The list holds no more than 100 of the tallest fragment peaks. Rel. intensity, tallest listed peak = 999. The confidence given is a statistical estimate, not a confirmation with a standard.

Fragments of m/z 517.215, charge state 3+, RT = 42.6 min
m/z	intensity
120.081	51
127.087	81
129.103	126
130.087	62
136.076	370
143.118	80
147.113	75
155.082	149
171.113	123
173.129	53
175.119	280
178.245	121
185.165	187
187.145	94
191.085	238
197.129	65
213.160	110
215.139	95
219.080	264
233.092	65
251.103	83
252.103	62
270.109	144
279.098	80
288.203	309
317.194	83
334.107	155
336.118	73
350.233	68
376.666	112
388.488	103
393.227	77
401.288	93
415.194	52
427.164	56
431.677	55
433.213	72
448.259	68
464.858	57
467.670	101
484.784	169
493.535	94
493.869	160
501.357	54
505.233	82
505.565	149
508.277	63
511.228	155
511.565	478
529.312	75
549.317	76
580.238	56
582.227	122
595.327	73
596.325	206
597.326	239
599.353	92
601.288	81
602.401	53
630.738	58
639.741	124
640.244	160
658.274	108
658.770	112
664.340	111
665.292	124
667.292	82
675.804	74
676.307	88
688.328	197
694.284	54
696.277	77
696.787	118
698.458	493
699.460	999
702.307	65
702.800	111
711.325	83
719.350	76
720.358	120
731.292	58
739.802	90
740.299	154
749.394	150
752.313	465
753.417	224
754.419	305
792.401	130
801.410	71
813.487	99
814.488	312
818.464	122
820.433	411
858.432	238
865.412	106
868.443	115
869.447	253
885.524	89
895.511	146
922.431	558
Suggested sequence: ASLDSC[Carbamidomethyl]PYVSDAAR plus a calcium ion in place of two protons (+37.947 Da), site not determined
Posterior probability: 40%
Lower-ranked matches: -
Ion assignments: imm Y = 136.08; y1 = 175.12; y3 = 317.19; y13+++ = 493.54; y13+++ 13C = 493.87; y10++ = 582.23; y11-H2O++ = 630.74; y11++ = 639.74; y11++ 13C = 640.24; y12++ = 696.28; y13++ = 739.80; y13++ 13C = 740.30

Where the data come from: In terms of species, the sample is from Moorella thermoacetica ATCC 39073. Sample conditions: strain: ATCC 39073. Cleaved with trypsin. How were the spectra acquired? On Orbitrap Fusion Lumos, using HCD.